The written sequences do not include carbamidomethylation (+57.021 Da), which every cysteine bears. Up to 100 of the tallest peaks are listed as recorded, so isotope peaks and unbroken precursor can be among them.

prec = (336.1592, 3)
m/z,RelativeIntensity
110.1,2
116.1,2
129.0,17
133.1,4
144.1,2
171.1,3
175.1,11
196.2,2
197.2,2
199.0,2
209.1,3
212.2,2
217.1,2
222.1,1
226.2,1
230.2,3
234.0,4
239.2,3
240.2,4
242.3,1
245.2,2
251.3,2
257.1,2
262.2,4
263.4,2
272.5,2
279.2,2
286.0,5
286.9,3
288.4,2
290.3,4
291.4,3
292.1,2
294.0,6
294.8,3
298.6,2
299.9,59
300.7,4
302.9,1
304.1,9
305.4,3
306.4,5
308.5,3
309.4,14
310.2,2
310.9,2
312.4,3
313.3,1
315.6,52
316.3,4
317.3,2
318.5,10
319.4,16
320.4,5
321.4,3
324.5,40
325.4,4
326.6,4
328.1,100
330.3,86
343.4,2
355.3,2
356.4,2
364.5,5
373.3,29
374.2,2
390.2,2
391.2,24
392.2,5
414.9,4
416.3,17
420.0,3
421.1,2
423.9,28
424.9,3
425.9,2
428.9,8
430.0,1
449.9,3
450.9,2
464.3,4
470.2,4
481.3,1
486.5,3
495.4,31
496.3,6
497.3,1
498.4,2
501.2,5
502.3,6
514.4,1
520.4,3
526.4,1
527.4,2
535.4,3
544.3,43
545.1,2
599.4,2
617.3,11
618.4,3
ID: CTKPESER - 0.99
PTMs: only the fixed ones
Formula: C39H67N13O16S
Cleavages seen: 6 of 7
Taxon: Bos taurus
Neutral mass: 1005.456 Da
Specificity: one end was not made by the enzyme
Stretches of unproven order: P4-E5
Peak labels: 175.1 y1, 262.2 b2, 304.1 y2, 309.4 y5^2, 330.3 precursor-H2O^3, 391.2 y3, 392.2 y3 isotope, 423.9 y7^2, 617.3 y5, 618.4 y5 isotope

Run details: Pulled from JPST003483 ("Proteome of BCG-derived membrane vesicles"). Source organism: Mycobacterium tuberculosis variant bovis BCG. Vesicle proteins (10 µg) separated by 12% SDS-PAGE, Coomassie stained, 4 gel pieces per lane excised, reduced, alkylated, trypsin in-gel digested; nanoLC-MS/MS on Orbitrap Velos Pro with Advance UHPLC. Conditions of this sample: strain: BCG; material: membrane vesicles; extract: SDS-PAGE in-gel tryptic digest. Enzyme: trypsin. Mass spectrometer used: LTQ Orbitrap Velos Pro. The fragment scans are low resolution (about ±0.5 m/z).